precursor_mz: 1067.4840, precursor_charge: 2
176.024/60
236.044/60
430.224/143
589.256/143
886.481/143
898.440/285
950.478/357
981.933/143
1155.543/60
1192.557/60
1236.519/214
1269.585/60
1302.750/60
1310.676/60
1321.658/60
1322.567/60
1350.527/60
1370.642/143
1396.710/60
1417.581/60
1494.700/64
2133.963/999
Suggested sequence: TASYGHFTNQENPWEQPK 60%
Measured neutral mass: 2132.953 Da
Matched peaks:
ion	m/z
precursor+	2133.963
y7+	898.440
b11+	1236.519
y11+	1370.642
y9+	1155.543
y10+	1269.585

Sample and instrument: The sample: organism: Schwanniomyces etchellsii; strain: CECT 11406; material: yeast cells. The proteins underwent trypsin digestion. Analysis was carried out on TripleTOF 6600+.